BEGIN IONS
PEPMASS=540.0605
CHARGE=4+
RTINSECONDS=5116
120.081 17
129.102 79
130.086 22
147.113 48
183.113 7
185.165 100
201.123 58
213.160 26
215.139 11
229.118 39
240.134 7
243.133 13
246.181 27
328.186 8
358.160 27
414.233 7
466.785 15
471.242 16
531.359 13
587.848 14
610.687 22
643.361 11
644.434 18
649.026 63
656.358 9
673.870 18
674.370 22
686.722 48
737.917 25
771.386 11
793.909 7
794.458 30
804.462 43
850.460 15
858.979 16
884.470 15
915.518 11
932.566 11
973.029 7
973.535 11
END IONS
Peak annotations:
| m/z | ion |
|---|---|
| 129.102 | y1-H2O |
| 130.086 | y1-NH3 |
| 147.113 | y1 |
| 185.165 | a2 |
| 201.123 | internal LD-CO |
| 213.160 | b2 |
| 215.139 | internal LT |
| 229.118 | internal LD |
| 243.133 | internal LE |
| 246.181 | y2 |
| 328.186 | b3 |
| 358.160 | internal DLE |
| 414.233 | internal LKGD |
| 466.785 | y8++ |
| 471.242 | internal LDLE |
| 587.848 | y10++ |
| 610.687 | y16+++ |
| 644.434 | y6 |
| 649.026 | y17+++ |
| 673.870 | y12++ |
| 674.370 | y12++ isotope |
| 686.722 | y18+++ |
| 737.917 | y13++ |
| 794.458 | y14++ |
| 804.462 | y7 |
| 850.460 | y15-NH3++ |
| 858.979 | y15++ |
| 915.518 | y16++ |
| 932.566 | y8 |
| 973.029 | y17++ |
| 973.535 | y17++ isotope |
Plausible peptides:
1) VLDLELKGDIEKC[Carbamidomethyl]LTAIVK	0.99
Modifications: carbamidomethylation on C13
Chemical formula: C96H169N23O30S
Matched intensity: 90%
From protein: Annexin A1 (ANXA1, P04083)
Protein positions: 251-269
Species: Homo sapiens
Observed mass: 2156.213 Da

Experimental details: The sample derives from Homo sapiens. Recorded for this sample: extract: whole proteome; method: triplex SILAC (light/medium/heavy), basic reversed-phase fractionation, Q Exactive; silac mix: light DMSO, medium lenalidomide 1 uM, heavy lenalidomide 10 uM; fraction: 01. For digestion, trypsin was used. Fragmentation method: HCD.